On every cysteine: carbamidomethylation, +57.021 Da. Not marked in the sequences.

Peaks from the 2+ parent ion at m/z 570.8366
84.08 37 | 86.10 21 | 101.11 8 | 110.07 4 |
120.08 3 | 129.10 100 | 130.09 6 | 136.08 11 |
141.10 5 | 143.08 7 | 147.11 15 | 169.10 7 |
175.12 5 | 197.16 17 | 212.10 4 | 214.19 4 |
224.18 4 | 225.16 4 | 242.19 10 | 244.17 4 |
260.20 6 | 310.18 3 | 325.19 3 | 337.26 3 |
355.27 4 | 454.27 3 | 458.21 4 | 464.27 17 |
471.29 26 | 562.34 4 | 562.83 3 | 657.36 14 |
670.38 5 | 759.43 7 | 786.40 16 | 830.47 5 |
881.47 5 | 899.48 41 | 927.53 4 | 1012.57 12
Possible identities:
- KIIEGEPNLK (99%)
Modifications: none | Theoretical neutral mass: 1139.6550 Da | Matched intensity: 76% | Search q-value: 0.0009 | Protein match: Polymeric immunoglobulin receptor (PIGR, P01833) | Position in protein: 456-465 | Precursor neutral mass: 1139.659 Da
Annotated peaks:
84.08 37 (Imm-K-NH3) | 86.10 21 (Imm-L/I) | 101.11 8 (a1) | 110.07 4 (none) |
120.08 3 (none) | 129.10 100 (y1-H2O) | 130.09 6 (y1-NH3) | 136.08 11 (none) |
141.10 5 (none) | 143.08 7 (none) | 147.11 15 (y1) | 169.10 7 (none) |
175.12 5 (none) | 197.16 17 (none) | 212.10 4 (internal PN) | 214.19 4 (a2) |
224.18 4 (b2-H2O) | 225.16 4 (b2-NH3) | 242.19 10 (b2) | 244.17 4 (none) |
260.20 6 (y2) | 310.18 3 (none) | 325.19 3 (internal PNL) | 337.26 3 (b3-H2O) |
355.27 4 (b3) | 454.27 3 (y4-NH3) | 458.21 4 (none) | 464.27 17 (none) |
471.29 26 (y4) | 562.34 4 (none) | 562.83 3 (none) | 657.36 14 (y6) |
670.38 5 (b6) | 759.43 7 (none) | 786.40 16 (y7) | 830.47 5 (none) |
881.47 5 (b8) | 899.48 41 (y8) | 927.53 4 (none) | 1012.57 12 (y9)

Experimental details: Digestion of the proteins employed trypsin.